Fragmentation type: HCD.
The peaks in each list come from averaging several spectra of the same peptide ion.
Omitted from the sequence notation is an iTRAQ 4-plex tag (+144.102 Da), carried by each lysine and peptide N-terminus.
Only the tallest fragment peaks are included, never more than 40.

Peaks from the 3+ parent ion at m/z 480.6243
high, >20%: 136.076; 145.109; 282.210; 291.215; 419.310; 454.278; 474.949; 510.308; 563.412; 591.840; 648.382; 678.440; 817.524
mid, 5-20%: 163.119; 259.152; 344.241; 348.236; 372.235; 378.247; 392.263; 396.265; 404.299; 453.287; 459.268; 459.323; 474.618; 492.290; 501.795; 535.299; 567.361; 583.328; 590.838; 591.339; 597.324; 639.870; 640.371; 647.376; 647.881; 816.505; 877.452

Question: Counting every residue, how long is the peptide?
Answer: A total of 8 residues.

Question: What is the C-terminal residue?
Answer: Lysine, K.

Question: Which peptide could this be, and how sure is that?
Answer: IYNNIDKK
Match probability: 99%
Not ruled out: nothing close

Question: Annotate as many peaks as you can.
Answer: [(291.215, "y1"), (563.412, "y2"), (282.210, "y2^2"), (678.440, "y3"), (396.265, "y4^2"), (453.287, "y5^2"), (510.308, "y6^2"), (591.840, "y7^2"), (535.299, "b3"), (877.452, "b6"), (501.795, "y6-NH3^2"), (583.328, "y7-NH3^2"), (474.618, "parent-H2O^3"), (474.949, "parent-NH3^3"), (136.076, "immonium Y"), (145.109, "tag ion")]

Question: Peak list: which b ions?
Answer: b3 and b6.

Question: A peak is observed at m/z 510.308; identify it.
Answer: m/z 510.308 is assigned as y6^2, that is, the last 6 residues (NNIDKK), charge 2+.